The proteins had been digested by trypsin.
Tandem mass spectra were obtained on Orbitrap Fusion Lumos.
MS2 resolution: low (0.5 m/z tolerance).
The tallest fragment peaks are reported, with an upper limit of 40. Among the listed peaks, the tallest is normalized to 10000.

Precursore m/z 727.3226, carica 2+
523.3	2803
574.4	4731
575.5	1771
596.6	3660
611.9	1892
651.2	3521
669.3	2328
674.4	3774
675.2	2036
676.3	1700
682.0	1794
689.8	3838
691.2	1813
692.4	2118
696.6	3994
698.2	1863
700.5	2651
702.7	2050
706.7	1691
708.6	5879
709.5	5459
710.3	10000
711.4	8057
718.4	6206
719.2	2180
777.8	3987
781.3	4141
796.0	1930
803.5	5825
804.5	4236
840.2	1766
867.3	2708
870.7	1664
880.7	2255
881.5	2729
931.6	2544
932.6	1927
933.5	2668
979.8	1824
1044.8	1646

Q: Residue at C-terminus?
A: R = arginine.

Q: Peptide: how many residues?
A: Residue count: 14.

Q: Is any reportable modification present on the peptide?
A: Yes. To be listed: oxidation on M3.

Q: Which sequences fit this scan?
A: DFM(ox)IQGGDPSGTGR [confident, 99%]

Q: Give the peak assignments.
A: 574.4 is y_6; 803.5 is y_9; 931.6 is y_10; 1044.8 is y_11; 596.6 is y_12(2+); 523.3 is b_4; 708.6 is b_6; 718.4 is p-18(2+); 575.5 is y_6 13C; 932.6 is y_10 13C

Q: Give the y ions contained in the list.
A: y6, y9, y10, y11 and y12.

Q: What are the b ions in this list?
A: b4 and b6.

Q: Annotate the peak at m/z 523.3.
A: The m/z 523.3 peak is b_4, meaning the first 4 residues (DFMI), charge 1+.

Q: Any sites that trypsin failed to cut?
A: None present.